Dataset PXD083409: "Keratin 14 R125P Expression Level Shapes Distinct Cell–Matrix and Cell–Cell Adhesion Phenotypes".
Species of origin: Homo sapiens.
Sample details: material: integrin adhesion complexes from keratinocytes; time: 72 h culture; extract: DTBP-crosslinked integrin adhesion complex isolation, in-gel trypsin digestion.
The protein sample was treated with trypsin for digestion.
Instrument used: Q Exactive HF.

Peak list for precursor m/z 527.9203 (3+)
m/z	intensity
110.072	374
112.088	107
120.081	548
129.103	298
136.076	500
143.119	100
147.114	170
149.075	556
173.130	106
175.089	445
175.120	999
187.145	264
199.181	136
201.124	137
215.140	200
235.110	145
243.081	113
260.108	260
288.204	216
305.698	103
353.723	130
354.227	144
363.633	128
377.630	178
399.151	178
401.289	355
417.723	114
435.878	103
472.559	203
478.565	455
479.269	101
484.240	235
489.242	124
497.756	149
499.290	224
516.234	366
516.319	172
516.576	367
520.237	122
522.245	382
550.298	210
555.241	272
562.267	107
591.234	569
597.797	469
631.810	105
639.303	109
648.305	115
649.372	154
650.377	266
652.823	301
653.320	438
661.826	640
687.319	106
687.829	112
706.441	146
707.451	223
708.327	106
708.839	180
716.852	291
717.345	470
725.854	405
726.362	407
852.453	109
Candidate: MQQAEQALQDILR and a calcium ion in place of two protons (+37.947 Da), position not fixed by the fragments - 90%
Protein: Laminin subunit gamma-2 (LAMC2, Q13753) | Protein positions: 653-665 | Observed mass: 1580.739 Da
Matched peaks:
y(1) 175.120
y(2) 288.204
y(3) 401.289
y(4) 516.319
y(10)^2 597.797
y(11)^2 661.826
y(12)^2 725.854
y(12)^3 484.240
b(2) 260.108
y(4)-NH3 499.290
y(11)-H2O^2 652.823
y(11)-NH3^2 653.320
y(12)-H2O^2 716.852
y(12)-NH3^2 717.345
b(2)-NH3 243.081
precursor-NH3^3 522.245
immonium R-NH3 112.088
y(12)^2 M+1 726.362